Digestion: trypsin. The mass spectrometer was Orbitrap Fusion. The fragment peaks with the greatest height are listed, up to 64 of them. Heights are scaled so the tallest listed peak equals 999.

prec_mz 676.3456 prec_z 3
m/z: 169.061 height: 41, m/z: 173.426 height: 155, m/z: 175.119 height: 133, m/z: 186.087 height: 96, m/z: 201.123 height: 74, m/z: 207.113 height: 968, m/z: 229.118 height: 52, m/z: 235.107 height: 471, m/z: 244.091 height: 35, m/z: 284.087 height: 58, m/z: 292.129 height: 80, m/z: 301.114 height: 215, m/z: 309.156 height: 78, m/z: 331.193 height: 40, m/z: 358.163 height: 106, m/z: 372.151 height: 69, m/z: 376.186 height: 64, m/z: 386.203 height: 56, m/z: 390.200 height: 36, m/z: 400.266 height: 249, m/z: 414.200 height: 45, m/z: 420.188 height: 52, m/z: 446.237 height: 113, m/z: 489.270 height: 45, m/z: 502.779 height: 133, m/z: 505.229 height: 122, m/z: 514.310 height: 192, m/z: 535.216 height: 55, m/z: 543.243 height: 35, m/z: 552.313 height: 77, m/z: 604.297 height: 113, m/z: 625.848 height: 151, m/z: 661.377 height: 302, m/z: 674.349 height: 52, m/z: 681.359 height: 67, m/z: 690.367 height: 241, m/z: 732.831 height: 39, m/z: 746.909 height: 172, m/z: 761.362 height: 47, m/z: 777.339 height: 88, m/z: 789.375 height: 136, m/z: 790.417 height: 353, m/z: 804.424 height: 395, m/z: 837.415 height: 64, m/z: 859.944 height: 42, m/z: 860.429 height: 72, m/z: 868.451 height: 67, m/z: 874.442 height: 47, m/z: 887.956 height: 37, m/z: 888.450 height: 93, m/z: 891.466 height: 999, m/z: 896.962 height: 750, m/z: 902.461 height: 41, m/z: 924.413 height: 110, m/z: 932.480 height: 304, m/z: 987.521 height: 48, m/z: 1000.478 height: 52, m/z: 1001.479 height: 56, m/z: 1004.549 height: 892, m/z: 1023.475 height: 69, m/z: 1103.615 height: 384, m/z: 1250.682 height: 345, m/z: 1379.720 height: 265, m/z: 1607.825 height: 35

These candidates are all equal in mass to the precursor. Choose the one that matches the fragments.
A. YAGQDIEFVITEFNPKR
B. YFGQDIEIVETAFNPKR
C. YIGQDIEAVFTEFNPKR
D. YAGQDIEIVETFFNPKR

Candidate A, YAGQDIEFVITEFNPKR. Per candidate, the matched b and y ions number 29 for A, 6 for B, 9 for C and 20 for D.

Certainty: 99%
Fragment assignments: 175.119 (y(1)) | 186.087 (GQ internal) | 201.123 (DI-CO internal) | 207.113 (a(2)) | 229.118 (DI internal) | 235.107 (b(2)) | 244.091 (QD internal) | 292.129 (b(3)) | 301.114 (GQD internal) | 331.193 (y(5)^2) | 358.163 (DIE internal) | 372.151 (AGQD internal) | 376.186 (EFV internal) | 390.200 (IEF internal) | 400.266 (y(3)) | 414.200 (GQDI internal) | 420.188 (b(4)) | 446.237 (y(7)^2) | 489.270 (IEFV internal) | 502.779 (y(8)^2) | 505.229 (DIEF internal) | 514.310 (y(4)) | 535.216 (b(5)) | 552.313 (y(9)^2) | 625.848 (y(10)^2) | 661.377 (y(5)) | 681.359 (y(11)-H2O^2) | 690.367 (y(11)^2) | 746.909 (y(12)^2) | 777.339 (b(7)) | 790.417 (y(6)) | 804.424 (y(13)^2) | 859.944 (y(14)-NH3^2) | 868.451 (y(14)^2) | 874.442 (y(7)-NH3) | 887.956 (y(15)-H2O^2) | 888.450 (y(15)-NH3^2) | 891.466 (y(7)) | 896.962 (y(15)^2) | 924.413 (b(8)) | 932.480 (y(16)^2) | 987.521 (y(8)-NH3) | 1004.549 (y(8)) | 1023.475 (b(9)) | 1103.615 (y(9)) | 1250.682 (y(10)) | 1379.720 (y(11)) | 1607.825 (y(13))